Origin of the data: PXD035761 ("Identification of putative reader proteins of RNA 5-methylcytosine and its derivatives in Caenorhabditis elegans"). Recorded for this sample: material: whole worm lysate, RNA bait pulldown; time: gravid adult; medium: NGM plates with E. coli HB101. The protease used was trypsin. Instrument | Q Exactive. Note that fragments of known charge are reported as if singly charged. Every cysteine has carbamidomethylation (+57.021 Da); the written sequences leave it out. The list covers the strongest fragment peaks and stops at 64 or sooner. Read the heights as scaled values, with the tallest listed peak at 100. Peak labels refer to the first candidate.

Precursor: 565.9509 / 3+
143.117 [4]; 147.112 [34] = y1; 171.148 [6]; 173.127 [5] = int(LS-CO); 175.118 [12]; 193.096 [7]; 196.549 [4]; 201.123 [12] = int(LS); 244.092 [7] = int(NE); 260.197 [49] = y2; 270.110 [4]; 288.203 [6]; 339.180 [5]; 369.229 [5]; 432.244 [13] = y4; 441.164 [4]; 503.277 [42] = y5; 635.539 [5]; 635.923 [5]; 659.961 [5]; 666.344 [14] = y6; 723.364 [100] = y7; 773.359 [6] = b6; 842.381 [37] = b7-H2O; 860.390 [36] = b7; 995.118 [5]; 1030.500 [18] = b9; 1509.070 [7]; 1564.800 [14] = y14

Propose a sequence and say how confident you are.
MNERELSLGYAGDLK (0.99)

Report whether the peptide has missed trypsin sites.
Number missed: 1, directly after R4.

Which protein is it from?
RRM domain-containing protein (rbmx-2, Q18318), residues 13 to 27.

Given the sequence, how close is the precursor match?
Against the calculated m/z of 565.9505, the error is +0.6 ppm.